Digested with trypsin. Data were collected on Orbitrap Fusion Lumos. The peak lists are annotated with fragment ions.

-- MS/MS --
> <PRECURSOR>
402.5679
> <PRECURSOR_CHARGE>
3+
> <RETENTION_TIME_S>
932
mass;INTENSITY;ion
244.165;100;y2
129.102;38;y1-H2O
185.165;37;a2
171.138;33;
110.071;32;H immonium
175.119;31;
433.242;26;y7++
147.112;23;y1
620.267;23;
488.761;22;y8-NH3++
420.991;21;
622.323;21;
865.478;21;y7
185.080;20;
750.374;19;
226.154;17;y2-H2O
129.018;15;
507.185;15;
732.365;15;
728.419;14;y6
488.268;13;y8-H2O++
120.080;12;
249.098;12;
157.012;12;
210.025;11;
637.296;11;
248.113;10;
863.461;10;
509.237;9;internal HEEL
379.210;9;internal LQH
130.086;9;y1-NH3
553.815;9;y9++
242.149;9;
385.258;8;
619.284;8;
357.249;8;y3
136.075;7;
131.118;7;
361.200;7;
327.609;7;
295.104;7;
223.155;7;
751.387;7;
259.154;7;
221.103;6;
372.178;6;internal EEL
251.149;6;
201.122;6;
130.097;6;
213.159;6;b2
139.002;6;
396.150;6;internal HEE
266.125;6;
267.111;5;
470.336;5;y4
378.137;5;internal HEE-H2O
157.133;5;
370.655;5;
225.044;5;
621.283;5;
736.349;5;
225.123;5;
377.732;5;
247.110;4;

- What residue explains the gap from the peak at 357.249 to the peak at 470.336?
  Delta = 113.087; match: leucine or isoleucine (L/I) (residue mass 113.084).

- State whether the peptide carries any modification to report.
  No, none to report.

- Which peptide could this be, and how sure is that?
  VLQHEELLPK (99%)

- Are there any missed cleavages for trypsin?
  Zero.

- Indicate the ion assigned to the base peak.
  The peak at m/z 244.165 is assigned to y2, which represents the last 2 residues (PK), charge 1+.